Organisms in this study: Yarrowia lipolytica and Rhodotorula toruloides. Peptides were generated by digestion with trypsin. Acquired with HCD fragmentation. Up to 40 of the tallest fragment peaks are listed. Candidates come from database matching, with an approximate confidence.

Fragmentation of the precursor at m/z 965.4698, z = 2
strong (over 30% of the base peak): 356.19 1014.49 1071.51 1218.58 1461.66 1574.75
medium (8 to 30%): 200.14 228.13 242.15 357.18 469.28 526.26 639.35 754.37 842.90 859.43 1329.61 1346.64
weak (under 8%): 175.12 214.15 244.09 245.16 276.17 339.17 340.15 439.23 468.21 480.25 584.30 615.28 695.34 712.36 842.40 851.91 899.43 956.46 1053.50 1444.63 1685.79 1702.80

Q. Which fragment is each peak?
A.
y1 175.12
y2 276.17
y3 439.23
y4 526.26
y5 639.35
y6 754.37
y8 1014.49
y9 1071.51
y10 1218.58
y11 1346.64
y12 1461.66
y13 1574.75
y14 1702.80
y14^2 851.91
b2 228.13
b3 356.19
b4 469.28
b5 584.30
b6 712.36
b7 859.43
y9-18 1053.50
y11-17 1329.61
y12-17 1444.63
y14-17 1685.79
y14-18^2 842.90
b3-17 339.17
b6-17 695.34
b7-17 842.40
b8-17 899.43
a2 200.14
p-18^2 956.46
internal LQ-28 214.15
internal LQ 242.15
internal DQ 244.09
internal QLD 357.18

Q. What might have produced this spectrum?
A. {"NLQLDQFGPYDLSYTR": "near certain, 99%"}

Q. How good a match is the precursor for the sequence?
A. Computed m/z 965.4707, giving -0.9 ppm error.

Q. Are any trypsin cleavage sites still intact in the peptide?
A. Zero.

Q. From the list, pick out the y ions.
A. y1, y2, y3, y4, y5, y6, y8, y9, y10, y11, y12, y13 and y14.

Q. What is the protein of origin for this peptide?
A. U three protein 7 (Rt10032_c25g6752, A0A511KS20, Rhodotorula toruloides), residues 137 to 152 (other genes whose proteins hold it: 2).